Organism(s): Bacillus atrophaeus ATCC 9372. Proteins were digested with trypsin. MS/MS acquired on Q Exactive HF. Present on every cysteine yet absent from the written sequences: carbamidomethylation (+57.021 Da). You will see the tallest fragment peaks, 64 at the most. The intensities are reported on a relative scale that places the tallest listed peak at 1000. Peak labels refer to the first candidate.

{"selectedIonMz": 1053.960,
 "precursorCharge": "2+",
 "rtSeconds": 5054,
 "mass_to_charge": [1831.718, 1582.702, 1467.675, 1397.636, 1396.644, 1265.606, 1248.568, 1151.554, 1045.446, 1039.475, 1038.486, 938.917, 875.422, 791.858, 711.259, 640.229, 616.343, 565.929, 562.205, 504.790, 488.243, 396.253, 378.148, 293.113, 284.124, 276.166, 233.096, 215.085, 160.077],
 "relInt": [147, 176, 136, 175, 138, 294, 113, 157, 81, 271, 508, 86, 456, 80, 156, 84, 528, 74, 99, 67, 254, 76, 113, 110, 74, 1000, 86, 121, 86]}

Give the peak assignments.
y2 +TR at 276.166, y4 +PD at 488.243, y5 +K at 616.343, y8 +GSD at 875.422, y9 +Y at 1038.486, y10 +L at 1151.554, y11 +N at 1265.606, y12 +M at 1396.644, y13 +A at 1467.675, y14 +D at 1582.702, y14++ at 791.858, b2 +MT at 233.096, b5 +YED at 640.229, b6 +A at 711.259, b16 at 1831.718, y11-NH3 at 1248.568, b2-H2O at 215.085, b3-H2O at 378.148, precursor-NH3++ at 1045.446, YE internal at 293.113, y12 isotope at 1397.636

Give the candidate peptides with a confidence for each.
* MTYEDAMNLYGSDKPDTR, 99%

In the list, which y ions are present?
y2, y4, y5, y8, y9, y10, y11, y12, y13 and y14.

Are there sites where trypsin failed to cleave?
No.